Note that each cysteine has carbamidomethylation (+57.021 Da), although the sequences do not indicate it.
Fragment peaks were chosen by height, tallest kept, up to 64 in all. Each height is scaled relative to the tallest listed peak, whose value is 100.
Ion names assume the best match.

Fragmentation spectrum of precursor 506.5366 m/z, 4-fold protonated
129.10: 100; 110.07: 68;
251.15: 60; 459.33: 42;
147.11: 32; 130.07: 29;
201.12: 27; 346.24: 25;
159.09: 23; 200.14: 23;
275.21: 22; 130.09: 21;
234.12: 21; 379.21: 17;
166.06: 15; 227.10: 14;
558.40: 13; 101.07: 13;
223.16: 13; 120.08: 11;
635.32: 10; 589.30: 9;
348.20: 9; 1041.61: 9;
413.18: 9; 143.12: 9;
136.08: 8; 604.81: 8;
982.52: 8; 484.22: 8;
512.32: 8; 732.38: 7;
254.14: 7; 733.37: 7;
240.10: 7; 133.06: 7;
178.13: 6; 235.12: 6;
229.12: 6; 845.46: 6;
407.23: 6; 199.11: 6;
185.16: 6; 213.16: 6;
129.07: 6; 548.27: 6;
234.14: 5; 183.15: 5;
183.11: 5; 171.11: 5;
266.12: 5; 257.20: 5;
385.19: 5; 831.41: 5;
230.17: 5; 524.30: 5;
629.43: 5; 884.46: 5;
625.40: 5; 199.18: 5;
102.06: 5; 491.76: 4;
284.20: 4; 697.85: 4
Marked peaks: 147.11 -> y1; 275.21 -> y2; 346.24 -> y3; 459.33 -> y4; 230.17 -> y4^2; 558.40 -> y5; 629.43 -> y6; 1041.61 -> y9; 251.15 -> b2; 379.21 -> b3; 254.14 -> b4^2; 635.32 -> b5; 732.38 -> b6; 845.46 -> b7; 982.52 -> b8; 491.76 -> b8^2; 604.81 -> b10^2; 697.85 -> b11^2; 733.37 -> b12^2; 129.10 -> y1-H2O; 130.09 -> y1-NH3; 257.20 -> y2-H2O; 223.16 -> a2; 143.12 -> int. AV-CO; 171.11 -> int. AV; 185.16 -> int. VL-CO; 199.11 -> int. PE-CO; 200.14 -> int. AK; 213.16 -> int. VL; 227.10 -> int. PE; 235.12 -> int. HP; 266.12 -> int. HQ; 284.20 -> int. AVL; 348.20 -> int. PLH; 385.19 -> int. QQQ; 413.18 -> int. PEW; 484.22 -> int. PEWA; 101.07 -> Q immonium; 102.06 -> E immonium; 110.07 -> H immonium; 159.09 -> W immonium
Rank 1: LHQQQPLHPEWAVLAKK - very high
Modified residues: none; Elemental formula: C94H147N27O23; Calculated mass: 2022.1163 Da; Error: +0.5 ppm; Matched intensity: 76%; Bonds covered: 14 of 16; Protein's organism: Mus musculus; Residues the ladder does not order: L1-H2, P9-E10

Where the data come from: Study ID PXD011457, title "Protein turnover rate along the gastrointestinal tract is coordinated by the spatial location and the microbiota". Taxonomy: Mus musculus. Experimental condition: fraction: SAX fraction pH 11. The protein sample was treated with trypsin for digestion. Method used for fragmentation: HCD.